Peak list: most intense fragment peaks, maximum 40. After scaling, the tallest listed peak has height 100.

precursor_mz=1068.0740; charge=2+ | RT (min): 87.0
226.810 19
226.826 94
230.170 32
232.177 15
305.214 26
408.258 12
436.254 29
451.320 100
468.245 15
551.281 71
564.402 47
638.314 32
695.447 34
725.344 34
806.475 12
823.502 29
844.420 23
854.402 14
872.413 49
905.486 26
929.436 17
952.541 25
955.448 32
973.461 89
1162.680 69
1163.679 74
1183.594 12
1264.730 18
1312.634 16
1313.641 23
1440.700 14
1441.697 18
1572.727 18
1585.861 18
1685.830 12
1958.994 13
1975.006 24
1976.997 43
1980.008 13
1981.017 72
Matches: {"(tmtpro)-MDSSFTPIEQMLK(tmtpro)": 0.99}
Monoisotopic mass: 2134.1299 Da
Mass error: +1.6 ppm
Explained intensity: 67%
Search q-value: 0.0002
Order not shown by the fragments: P7-I8
Peak annotations: 305.214 is tag ion; 408.258 is a1; 436.254 is b1; 451.320 is y1; 468.245 is internal PIEQ; 551.281 is b2; 564.402 is y2; 638.314 is b3; 695.447 is y3; 725.344 is b4; 806.475 is y4-NH3; 823.502 is y4; 844.420 is a5; 854.402 is b5-H2O; 872.413 is b5; 952.541 is y5; 955.448 is b6-H2O; 973.461 is b6; 1162.680 is y7; 1163.679 is y7+i; 1183.594 is b8; 1312.634 is b9; 1313.641 is b9+i; 1440.700 is b10; 1441.697 is b10+i

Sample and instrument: Proteins were subjected to digestion with trypsin. MS instrument: Orbitrap Fusion Lumos.